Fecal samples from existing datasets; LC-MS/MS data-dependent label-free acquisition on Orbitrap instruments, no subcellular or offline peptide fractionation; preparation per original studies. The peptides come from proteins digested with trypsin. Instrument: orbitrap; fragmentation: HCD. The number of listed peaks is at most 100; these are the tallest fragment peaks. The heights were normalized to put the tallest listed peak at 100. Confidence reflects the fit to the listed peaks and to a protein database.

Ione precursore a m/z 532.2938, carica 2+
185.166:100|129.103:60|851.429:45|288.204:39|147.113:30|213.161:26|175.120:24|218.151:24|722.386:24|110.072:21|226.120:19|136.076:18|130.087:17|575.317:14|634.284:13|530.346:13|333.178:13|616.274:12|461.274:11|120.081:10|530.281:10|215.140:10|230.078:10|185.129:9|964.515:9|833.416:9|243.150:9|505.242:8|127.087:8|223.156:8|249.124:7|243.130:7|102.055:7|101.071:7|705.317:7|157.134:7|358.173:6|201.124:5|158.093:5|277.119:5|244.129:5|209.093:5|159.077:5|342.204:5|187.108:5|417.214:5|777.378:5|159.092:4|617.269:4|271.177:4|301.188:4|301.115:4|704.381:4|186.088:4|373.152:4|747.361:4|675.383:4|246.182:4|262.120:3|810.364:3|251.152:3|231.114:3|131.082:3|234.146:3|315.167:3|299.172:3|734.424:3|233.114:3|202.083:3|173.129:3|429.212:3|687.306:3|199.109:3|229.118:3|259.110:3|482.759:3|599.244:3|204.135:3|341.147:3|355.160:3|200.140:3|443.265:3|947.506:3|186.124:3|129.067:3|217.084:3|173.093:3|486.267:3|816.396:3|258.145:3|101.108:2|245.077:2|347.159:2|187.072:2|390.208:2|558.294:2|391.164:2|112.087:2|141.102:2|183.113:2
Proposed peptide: VIEFNKDAK
Match probability: 99%
PTMs: none; Formula: C48H78N12O15; Error: +2.0 ppm; Share of listed intensity explained: 55%; Cleavages seen: 8 of 8; Observed mass: 1062.573 Da; Order taken from the database: none
Ion assignments:
ion	m/z
immonium K	101.108
immonium E	102.055
immonium F	120.081
y1-H2O+	129.103
y1-NH3+	130.087
y1+	147.113
int(DA-CO)	159.077
a2+	185.166
int(DA)	187.072
y2-H2O+	200.140
y2-NH3+	201.124
b2+	213.161
y2+	218.151
int(KD)	244.129
int(EF-CO)	249.124
int(EF-H2O)	259.110
int(FN)	262.120
int(EF)	277.119
y3-H2O+	315.167
y3+	333.178
b3+	342.204
int(NKD)	358.173
int(EFN-H2O)	373.152
int(EFN)	391.164
y7-H2O++	417.214
int(NKDA)	429.212
y4-H2O+	443.265
y4+	461.274
y8++	482.759
int(FNKD)	505.242
y5-NH3+	558.294
y5+	575.317
y6-H2O+	704.381
y6+	722.386
y7-H2O+	833.416
y7+	851.429
y8+	964.515